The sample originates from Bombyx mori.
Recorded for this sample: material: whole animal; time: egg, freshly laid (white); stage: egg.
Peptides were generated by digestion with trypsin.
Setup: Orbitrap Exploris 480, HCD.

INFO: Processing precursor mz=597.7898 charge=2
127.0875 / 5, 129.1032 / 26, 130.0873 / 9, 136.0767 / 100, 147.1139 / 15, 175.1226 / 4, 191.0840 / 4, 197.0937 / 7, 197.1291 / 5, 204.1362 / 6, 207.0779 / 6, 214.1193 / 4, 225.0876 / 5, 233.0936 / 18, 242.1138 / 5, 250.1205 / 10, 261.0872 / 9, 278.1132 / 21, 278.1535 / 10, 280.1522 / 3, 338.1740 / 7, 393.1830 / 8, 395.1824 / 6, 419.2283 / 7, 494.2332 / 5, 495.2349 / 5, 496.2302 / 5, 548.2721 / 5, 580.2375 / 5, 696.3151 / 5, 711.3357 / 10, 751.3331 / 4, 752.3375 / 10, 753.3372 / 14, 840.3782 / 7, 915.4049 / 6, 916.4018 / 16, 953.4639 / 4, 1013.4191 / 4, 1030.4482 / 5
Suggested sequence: [Delta:H(2)C(2)]-QSLEYESQGK
Est. probability: 0.80
Could also be: none of these, 0.20
Ion assignments: 136.0767 is imm. Y, 129.1032 is y1-H2O+, 147.1139 is y1+, 711.3357 is y6+, 130.0873 is y1-NH3+, 338.1740 is b3-NH3+, 840.3782 is y7+, 419.2283 is y4+, 204.1362 is y2+, 1030.4482 is b9-H2O+, 225.0876 is b2-NH3+, 548.2721 is y5+, 127.0875 is a1+, 242.1138 is b2+, 214.1193 is a2+, 953.4639 is y8+